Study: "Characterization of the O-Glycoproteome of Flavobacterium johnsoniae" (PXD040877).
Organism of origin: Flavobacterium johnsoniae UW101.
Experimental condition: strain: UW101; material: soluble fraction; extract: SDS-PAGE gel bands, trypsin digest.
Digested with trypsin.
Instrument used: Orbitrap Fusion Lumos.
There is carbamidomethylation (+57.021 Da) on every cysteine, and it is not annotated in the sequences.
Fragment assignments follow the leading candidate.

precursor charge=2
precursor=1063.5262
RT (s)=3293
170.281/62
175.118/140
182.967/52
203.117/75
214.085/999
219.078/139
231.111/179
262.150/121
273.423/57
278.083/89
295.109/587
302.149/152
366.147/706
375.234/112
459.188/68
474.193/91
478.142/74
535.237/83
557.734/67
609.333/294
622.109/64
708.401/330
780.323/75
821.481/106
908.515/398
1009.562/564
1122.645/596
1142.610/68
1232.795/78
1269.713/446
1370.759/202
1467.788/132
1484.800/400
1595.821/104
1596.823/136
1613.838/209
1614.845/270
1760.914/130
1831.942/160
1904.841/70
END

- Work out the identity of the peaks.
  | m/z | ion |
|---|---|
| 366.147 | b3 |
| 1122.645 | y10 |
| 295.109 | b2 |
| 1009.562 | y9 |
| 1269.713 | y11 |
| 1484.800 | y13 |
| 908.515 | y8 |
| 708.401 | y6 |
| 609.333 | y5 |
| 1614.845 | y14 13C |
| 1613.838 | y14 |
| 1370.759 | y12 |
| 231.111 | b2-CH4SO |
| 1831.942 | y16 |
| 302.149 | b3-CH4SO |
| 175.118 | y1 |
| 219.078 | int. M(ox)A |
| 1596.823 | y14-NH3 |
| 1467.788 | y13-NH3 |
| 1760.914 | y15 |
| 262.150 | y2 |
| 375.234 | y3 |
| 821.481 | y7 |
| 1595.821 | y14-H2O |

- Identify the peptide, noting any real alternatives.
  FM(ox)AFENTFLTSIVSFISR
Match probability: 0.99
Other contenders: none

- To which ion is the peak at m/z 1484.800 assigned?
  That peak, m/z 1484.800, is y13: the last 13 residues (NTFLTSIVSFISR), charge 1+.